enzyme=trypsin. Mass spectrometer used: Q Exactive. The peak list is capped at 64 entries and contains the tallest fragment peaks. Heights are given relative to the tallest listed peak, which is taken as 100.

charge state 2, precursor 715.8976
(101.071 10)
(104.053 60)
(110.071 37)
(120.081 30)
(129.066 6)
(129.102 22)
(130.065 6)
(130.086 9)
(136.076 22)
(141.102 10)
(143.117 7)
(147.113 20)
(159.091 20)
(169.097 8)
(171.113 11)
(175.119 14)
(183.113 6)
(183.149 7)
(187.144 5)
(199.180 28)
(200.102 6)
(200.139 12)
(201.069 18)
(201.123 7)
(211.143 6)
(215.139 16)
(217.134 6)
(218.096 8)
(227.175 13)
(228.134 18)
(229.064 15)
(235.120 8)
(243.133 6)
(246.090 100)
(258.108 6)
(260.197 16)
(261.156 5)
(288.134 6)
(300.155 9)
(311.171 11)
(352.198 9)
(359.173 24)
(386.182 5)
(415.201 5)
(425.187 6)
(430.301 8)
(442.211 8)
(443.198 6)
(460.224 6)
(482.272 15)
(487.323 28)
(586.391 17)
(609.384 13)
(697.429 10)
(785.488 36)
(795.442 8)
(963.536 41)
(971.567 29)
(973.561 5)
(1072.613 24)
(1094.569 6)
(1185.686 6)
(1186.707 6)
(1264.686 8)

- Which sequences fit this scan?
  - MNLTWAQVGGILK (secure, 99%)

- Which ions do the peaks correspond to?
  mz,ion
147.113,y1
260.197,y2
430.301,y4
487.323,y5
586.391,y6
785.488,y8
971.567,y9
1072.613,y10
246.090,b2
359.173,b3
460.224,b4
129.102,y1-H2O
130.086,y1-NH3
697.429,y7-NH3
229.064,b2-NH3
442.211,b4-H2O
443.198,b4-NH3
218.096,a2
143.117,internal-GI-CO
171.113,internal-GI
187.144,internal-LT-CO
199.180,internal-IL-CO
200.102,internal-AQ
200.139,internal-NL-CO
215.139,internal-LT
227.175,internal-IL
228.134,internal-NL
288.134,internal-TW
386.182,internal-WAQ
101.071,immonium Q
104.053,immonium M
159.091,immonium W

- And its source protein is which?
  Deoxyguanosinetriphosphate triphosphohydrolase (dgt, P40733, Salmonella typhimurium), residues 199 to 211; the same sequence is also encoded elsewhere (other genes: 4).

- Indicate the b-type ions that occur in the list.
  b2, b3 and b4.

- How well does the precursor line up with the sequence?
  The m/z calculates to 715.8949, so the error is +3.8 ppm.

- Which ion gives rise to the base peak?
  Identity of m/z 246.090: b2 - the first 2 residues (MN), charge 1+.